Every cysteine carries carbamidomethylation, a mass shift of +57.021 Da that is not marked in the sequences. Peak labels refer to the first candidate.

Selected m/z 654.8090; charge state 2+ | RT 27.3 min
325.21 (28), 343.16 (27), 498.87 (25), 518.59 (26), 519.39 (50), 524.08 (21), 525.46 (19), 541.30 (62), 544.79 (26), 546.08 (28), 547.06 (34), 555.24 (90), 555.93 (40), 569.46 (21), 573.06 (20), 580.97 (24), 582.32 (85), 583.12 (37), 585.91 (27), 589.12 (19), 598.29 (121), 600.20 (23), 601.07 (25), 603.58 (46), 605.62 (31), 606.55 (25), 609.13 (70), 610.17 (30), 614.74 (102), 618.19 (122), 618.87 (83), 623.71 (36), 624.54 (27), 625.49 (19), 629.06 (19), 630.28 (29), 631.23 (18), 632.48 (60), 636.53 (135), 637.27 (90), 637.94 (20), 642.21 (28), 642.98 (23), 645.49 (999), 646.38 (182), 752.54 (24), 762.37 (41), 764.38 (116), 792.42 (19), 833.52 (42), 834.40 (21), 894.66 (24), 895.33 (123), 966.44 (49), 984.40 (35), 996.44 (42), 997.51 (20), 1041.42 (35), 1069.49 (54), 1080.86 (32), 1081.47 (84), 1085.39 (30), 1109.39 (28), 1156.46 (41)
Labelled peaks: precursor-H2O++ = 645.49, y8+ = 895.33, y11++ = 598.29, y7+ = 764.38, y10+ = 1081.47, y10++ = 541.30, y5+ = 519.39, b11+ = 1156.46, b9+ = 984.40, b10+ = 1085.39, b6-NH3+ = 642.21, b3+ = 343.16
Potential peptides: {"INDAMNMGHTAK(+6.02)": "99%"}
Modifications: a heavy SILAC label on K12; Molecular formula: C46[13C]6H87N17O18S2; Calculated monoisotopic mass: 1307.6058 Da; Precursor error: -1.8 ppm; Intensity explained: 44%; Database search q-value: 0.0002; Taxon: Mus musculus; Neutral mass: 1307.603 Da; Residues whose order the peaks leave open: N6-M7, G8-H9

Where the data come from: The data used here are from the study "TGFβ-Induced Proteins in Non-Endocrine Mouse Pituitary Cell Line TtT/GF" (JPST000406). The origin of the sample is Mus musculus. Conditions of this sample: strain: TtT/GF; material: cultured cells; silac mix: vehicle (light) and SB431542 TGFβ receptor I inhibitor (heavy); fraction: fraction 15. Proteolysis was carried out with trypsin. Mass spectrometer: LTQ Orbitrap. Fragment tolerance: 0.5 m/z.